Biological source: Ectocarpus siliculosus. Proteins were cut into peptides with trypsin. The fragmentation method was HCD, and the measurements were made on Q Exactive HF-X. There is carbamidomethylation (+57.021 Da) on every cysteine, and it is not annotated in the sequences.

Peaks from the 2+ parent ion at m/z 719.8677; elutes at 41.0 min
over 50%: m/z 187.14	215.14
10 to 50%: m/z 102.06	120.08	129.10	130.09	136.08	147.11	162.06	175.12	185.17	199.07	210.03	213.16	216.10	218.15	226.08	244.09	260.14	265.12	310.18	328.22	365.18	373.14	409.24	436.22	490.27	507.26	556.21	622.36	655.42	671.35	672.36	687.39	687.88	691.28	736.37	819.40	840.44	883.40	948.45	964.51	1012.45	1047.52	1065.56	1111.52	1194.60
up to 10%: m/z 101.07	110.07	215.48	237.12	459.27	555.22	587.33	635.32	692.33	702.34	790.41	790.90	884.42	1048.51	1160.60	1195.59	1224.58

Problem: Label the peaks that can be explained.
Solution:
147.11 y1 +K
218.15 y2 +A
365.18 y3 +M(ox)
436.22 y4 +A
507.26 y5 +A
635.32 y6 +Q
736.37 y7 +T
883.40 y8 +M(ox)
1012.45 y9 +E
1111.52 y10 +V
215.14 b2 +TL
328.22 b3 +I
129.10 y1-H2O
130.09 y1-NH3
819.40 y8-CH4SO
948.45 y9-CH4SO
1047.52 y10-CH4SO
1160.60 y11-CH4SO
187.14 a2
101.07 imm Q
102.06 imm E

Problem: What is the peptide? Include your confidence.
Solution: TLIVEM(ox)TQAAM(ox)AK
Assignment confidence: very high

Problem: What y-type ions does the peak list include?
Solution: y1, y2, y3, y4, y5, y6, y7, y8, y9 and y10.

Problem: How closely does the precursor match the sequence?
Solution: The calculated m/z equals 719.8676; accordingly, the error equals +0.1 ppm.

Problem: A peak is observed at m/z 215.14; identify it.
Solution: Identity of m/z 215.14: b2 - the first 2 residues (TL), charge 1+.

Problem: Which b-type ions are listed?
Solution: b2 and b3.